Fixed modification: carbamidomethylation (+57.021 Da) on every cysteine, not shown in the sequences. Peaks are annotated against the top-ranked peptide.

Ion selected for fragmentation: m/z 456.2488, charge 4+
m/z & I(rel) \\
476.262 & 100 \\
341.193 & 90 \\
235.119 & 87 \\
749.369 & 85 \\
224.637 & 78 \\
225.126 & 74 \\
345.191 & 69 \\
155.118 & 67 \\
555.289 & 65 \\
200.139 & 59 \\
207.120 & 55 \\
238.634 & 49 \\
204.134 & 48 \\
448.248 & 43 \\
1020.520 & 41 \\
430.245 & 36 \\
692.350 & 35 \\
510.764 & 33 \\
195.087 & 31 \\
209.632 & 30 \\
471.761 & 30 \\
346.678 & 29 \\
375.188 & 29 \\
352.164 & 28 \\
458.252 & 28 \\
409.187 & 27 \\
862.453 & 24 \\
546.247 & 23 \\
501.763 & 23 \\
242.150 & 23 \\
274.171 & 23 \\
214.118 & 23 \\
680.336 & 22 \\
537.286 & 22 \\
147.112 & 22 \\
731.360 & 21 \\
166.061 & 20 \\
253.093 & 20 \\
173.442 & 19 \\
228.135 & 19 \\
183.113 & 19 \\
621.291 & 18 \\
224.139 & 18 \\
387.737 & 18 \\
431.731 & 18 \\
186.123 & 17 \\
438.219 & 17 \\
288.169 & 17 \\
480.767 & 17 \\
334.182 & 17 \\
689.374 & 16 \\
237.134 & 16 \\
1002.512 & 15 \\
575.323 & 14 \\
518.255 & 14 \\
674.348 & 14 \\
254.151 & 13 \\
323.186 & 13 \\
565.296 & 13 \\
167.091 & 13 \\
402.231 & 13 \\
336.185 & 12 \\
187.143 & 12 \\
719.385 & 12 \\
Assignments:
- y1+, 147.11
- y2+, 204.13
- y3+, 341.19
- y5+, 555.29
- y6+, 692.35
- y6++, 346.68
- y7+, 749.37
- y7++, 375.19
- y8+, 862.45
- y8++, 431.73
- y10+, 1020.52
- y10++, 510.76
- b2+, 242.15
- b4+, 476.26
- b4++, 238.63
- b5++, 288.17
- b6+, 689.37
- b6++, 345.19
- b8++, 430.25
- b9++, 480.77
- y2-H2O+, 186.12
- y7-H2O+, 731.36
- y10-H2O+, 1002.51
- y10-H2O++, 501.76
- b2-H2O+, 224.14
- b2-NH3+, 225.13
- b4-H2O+, 458.25
- b6-H2O++, 336.19
- b9-H2O++, 471.76
- int GH-CO, 167.09
- int GH, 195.09
- int NI-CO, 200.14
- int VN, 214.12
- int NI, 228.14
- int PH, 235.12
- int HV, 237.13
- int DH, 253.09
- int HVD, 352.16
Rank 1: [+26.0157]-SKPHVNIGTIGHVDHGK (strong)
Modifications: an acetaldehyde adduct on the N-terminus
Calculated monoisotopic mass: 1820.9646 Da
Error: +0.8 ppm
From protein: Elongation factor Tu (tuf, Q8R603)
Precursor neutral mass: 1820.966 Da
Order not fixed by the main ion series: S1-K2, P3-H4, V13-D14

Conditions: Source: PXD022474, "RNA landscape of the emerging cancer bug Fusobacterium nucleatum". The sample comes from Fusobacterium nucleatum subsp. nucleatum ATCC 23726. Recorded for this sample: strain: ATCC 23726. Proteolysis: trypsin. For these measurements the instrument was Orbitrap Fusion and fragmentation was done by HCD.